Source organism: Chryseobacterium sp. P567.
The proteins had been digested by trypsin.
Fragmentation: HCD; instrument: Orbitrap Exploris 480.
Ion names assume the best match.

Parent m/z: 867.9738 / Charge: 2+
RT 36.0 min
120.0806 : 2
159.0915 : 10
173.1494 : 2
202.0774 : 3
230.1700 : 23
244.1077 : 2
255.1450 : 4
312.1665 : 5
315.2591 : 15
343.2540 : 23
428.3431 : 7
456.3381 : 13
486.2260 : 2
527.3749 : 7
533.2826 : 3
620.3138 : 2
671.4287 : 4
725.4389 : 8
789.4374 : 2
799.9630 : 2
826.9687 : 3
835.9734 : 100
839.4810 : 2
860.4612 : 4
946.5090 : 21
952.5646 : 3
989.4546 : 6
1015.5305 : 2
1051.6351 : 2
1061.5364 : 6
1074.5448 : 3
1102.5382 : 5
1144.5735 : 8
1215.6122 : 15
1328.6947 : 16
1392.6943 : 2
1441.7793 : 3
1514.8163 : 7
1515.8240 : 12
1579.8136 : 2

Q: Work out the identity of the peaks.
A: 120.0806 imm F, 230.1700 intact tag, 255.1450 y2-NH3, 312.1665 y3-NH3, 315.2591 a1, 343.2540 b1, 428.3431 a2, 456.3381 b2, 527.3749 b3, 533.2826 y5, 620.3138 y6, 725.4389 b5-CH4SO, 789.4374 b5, 835.9734 parent-CH4SO++, 839.4810 b7-CH4SO, 946.5090 y10, 952.5646 b8-CH4SO, 1051.6351 b9-CH4SO, 1061.5364 y11, 1144.5735 y12-CH4SO, 1215.6122 y13-CH4SO, 1328.6947 y14-CH4SO, 1392.6943 y14

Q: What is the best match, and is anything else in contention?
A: (tmt)-IIAM(ox)DGGLVSGFGPR
How sure: 99%
Competing matches: none in contention

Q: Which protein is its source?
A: Hemin ABC transporter substrate-binding protein (EG352_22335, A0A4U8VUH8, Chryseobacterium indologenes), residues 261 to 275; number of other genes with the same peptide: 4.

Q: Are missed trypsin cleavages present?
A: No, none.

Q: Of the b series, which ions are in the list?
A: b1, b2, b3 and b5.